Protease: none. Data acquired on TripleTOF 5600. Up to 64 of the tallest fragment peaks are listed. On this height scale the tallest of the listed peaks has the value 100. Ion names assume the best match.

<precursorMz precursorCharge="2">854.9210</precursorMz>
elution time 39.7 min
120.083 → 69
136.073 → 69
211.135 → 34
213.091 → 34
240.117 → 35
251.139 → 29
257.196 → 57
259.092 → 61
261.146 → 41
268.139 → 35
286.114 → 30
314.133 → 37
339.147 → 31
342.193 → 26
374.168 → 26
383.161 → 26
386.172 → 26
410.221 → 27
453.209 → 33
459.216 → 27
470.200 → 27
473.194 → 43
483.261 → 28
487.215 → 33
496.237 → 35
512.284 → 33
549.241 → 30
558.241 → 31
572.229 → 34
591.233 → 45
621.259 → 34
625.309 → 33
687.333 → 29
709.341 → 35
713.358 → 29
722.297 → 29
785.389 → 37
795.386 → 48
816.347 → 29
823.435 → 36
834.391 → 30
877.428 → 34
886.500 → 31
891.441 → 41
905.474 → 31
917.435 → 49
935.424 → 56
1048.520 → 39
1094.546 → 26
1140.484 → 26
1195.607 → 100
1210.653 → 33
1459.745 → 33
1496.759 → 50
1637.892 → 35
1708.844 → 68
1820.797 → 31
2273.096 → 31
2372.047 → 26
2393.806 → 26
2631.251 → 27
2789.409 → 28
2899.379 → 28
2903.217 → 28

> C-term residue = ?
Residue: threonine (T).

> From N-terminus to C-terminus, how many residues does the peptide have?
The peptide has 15 residues.

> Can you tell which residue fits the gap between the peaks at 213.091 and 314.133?
It works out to 101.042, which fits threonine (T) (residue mass 101.048).

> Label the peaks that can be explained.
722.297 (y6), 935.424 (y8), 1048.520 (y9), 1195.607 (y10), 1496.759 (y13), 213.091 (b2), 314.133 (b3), 795.386 (b14++), 917.435 (y8-H2O), 459.216 (y8-H2O++), 383.161 (b4-H2O), 496.237 (b5-H2O), 1708.844 (parent), 120.083 (immonium F)

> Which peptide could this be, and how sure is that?
- PDTSLFINVCRDIDT (99%)

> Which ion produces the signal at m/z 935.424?
That's y8 at m/z 935.424, in other words the last 8 residues (NVCRDIDT), charge 1+.